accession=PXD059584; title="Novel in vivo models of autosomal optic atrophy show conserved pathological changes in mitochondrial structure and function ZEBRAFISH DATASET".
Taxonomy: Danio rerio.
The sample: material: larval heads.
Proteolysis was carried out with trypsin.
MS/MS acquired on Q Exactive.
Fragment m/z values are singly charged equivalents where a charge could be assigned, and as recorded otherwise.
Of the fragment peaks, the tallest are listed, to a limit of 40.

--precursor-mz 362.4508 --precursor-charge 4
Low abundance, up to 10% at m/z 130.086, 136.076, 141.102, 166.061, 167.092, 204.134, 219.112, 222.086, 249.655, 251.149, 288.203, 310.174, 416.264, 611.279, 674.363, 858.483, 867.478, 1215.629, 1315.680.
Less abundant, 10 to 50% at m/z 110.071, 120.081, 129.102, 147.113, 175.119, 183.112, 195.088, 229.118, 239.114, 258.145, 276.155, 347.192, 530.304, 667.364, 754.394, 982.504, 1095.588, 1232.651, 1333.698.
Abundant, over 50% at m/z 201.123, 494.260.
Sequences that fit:
  LTHLDLSHNQLR, very strong
Mods: none
Chemical formula: C62H103N21O19
Calculated mass: 1445.7739 Da
Mass error: +0.1 ppm
Intensity explained: 38%
Cleavages seen: 11 of 11
Protein: Chondroadherin-like protein (chadlb, F1Q881)
Residues: 271-282
Order not fixed by the main ion series: none
Interpreted peaks: 110.071 -> H immonium; 175.119 -> y1; 288.203 -> y2; 416.264 -> y3; 530.304 -> y4; 667.364 -> y5; 754.394 -> y6; 867.478 -> y7; 982.504 -> y8; 1095.588 -> y9; 1215.629 -> y10-NH3; 1232.651 -> y10; 1315.680 -> y11-H2O; 1333.698 -> y11